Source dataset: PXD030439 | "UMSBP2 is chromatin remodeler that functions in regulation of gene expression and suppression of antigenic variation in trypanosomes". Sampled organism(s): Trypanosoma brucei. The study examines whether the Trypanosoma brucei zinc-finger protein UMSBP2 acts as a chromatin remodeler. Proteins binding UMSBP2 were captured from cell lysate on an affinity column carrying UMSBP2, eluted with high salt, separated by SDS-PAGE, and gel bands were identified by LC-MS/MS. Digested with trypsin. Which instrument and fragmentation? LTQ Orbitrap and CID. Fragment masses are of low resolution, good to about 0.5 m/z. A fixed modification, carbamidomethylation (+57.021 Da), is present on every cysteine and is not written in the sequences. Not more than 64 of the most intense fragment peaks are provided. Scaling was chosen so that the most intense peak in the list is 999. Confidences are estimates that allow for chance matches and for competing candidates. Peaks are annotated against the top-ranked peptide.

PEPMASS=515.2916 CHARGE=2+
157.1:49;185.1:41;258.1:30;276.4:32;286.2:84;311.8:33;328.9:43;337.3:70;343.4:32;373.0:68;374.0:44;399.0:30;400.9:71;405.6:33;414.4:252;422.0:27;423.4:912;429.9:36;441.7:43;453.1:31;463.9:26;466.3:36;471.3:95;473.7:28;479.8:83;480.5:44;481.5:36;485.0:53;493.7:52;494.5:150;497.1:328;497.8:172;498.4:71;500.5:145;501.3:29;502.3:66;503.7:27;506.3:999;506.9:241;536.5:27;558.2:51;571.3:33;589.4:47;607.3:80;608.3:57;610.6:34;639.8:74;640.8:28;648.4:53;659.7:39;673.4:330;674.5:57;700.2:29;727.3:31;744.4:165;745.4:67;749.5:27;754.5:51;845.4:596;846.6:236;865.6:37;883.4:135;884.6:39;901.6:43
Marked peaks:
* 157.1 = a2
* 185.1 = b2
* 286.2 = b3
* 414.4 = y7-18^2+
* 423.4 = y7^2+ or y3
* 479.8 = y8^2+
* 506.3 = prec-18^2+
* 589.4 = b6-18
* 607.3 = b6
* 673.4 = y5
* 674.5 = y5 isotope
* 727.3 = y6-17
* 744.4 = y6
* 745.4 = y6 isotope
* 754.5 = b7
* 845.4 = y7
* 883.4 = b8
* 884.6 = b8 isotope
Proposed sequence: ALTAHLFEK
Reliability: confident, 99%
Chemical formula: C48H76N12O13
Monoisotopic mass: 1028.5655 Da
Matched intensity: 57%
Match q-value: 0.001
Precursor neutral mass: 1028.569 Da
Order not fixed by the main ion series: H5-L6